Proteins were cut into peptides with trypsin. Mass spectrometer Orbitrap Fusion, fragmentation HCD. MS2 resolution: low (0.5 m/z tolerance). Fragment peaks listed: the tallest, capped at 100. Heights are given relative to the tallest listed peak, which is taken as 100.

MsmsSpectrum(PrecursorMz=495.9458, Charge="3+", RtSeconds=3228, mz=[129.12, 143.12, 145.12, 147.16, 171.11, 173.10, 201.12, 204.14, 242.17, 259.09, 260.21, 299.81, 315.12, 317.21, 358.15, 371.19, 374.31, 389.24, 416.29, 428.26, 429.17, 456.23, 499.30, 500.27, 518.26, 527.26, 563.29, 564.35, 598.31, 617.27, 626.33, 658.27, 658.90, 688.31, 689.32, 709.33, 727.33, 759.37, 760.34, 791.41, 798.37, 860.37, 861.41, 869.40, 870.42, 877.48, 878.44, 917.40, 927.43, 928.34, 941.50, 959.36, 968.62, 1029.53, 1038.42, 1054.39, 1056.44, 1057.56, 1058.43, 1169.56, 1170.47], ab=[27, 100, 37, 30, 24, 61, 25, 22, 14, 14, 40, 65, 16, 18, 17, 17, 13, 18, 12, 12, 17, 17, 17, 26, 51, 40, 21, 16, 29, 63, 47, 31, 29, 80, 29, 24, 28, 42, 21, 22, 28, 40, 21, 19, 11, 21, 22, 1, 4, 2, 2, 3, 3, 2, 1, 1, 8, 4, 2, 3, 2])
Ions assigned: y1 at 147.16, y2 at 260.21, y3 at 389.24, y4 at 518.26, y5 at 617.27, y6 at 688.31, y7 at 759.37, y8 at 860.37, y9 at 959.36, y12++ at 658.27, b2 at 171.11, b4 at 456.23, b5 at 527.26, b6 at 626.33, b7 at 727.33, b8 at 798.37, b9 at 869.40, b10 at 968.62, y1-H2O at 129.12, y2-H2O at 242.17, y4-H2O at 500.27, b7-H2O at 709.33, a2 at 143.12, a4 at 428.26, a5 at 499.30, a6 at 598.31, y3-H2O or y7-H2O++ at 371.19, y6 iso1 at 689.32, y7 iso1 at 760.34, y8 iso1 at 861.41, b9 iso1 at 870.42
Interpretation: GIDK[+42.0106]AVTAAVEELK - tentative, 60%; or [+42.0106]-GIDKAVTAAVEELK - speculative, 5%
Neutral mass: 1484.816 Da